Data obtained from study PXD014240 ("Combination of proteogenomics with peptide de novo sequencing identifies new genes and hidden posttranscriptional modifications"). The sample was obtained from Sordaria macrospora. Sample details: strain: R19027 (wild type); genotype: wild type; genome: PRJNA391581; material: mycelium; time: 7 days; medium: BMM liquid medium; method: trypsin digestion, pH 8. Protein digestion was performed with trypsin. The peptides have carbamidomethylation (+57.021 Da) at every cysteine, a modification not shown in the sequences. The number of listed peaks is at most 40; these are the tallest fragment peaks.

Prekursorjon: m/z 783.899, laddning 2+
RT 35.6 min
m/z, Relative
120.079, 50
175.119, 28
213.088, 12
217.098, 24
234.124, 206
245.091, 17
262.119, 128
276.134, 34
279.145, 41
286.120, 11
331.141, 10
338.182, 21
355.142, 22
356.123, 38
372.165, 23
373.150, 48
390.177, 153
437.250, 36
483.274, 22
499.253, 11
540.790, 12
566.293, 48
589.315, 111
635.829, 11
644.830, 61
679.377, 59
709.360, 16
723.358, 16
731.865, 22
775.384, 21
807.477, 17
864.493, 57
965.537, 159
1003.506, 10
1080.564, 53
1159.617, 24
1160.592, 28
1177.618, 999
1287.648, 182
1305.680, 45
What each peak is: 175.119 (y1 +R), 338.182 (y2 +Y), 437.250 (y3 +V), 566.293 (y4 +E), 679.377 (y5 +I), 807.477 (y6 +K), 864.493 (y7 +G), 965.537 (y8 +T), 483.274 (y8^2), 1080.564 (y9 +D), 540.790 (y9^2), 1177.618 (y10 +P), 589.315 (y10^2), 1305.680 (y11 +Q), 262.119 (b2 +NF), 390.177 (b3 +Q), 1159.617 (y10-H2O), 1160.592 (y10-NH3), 644.830 (y11-NH3^2), 245.091 (b2-NH3), 372.165 (b3-H2O), 373.150 (b3-NH3), 234.124 (a2), 775.384 (prec-NH3^2), 213.088 (internal PD), 276.134 (internal FQ), 499.253 (internal PDTGK), 120.079 (F immonium)
Rank 1: NFQPDTGKIEVYR
Estimated confidence: 0.99
Alternatives: none in contention
Chemical formula: C70H107N19O22
Calculated monoisotopic mass: 1565.7838 Da
Explained intensity: 86%
Cleavages seen: 11 of 12
Organism: Sordaria macrospora
Order taken from the database: N1-F2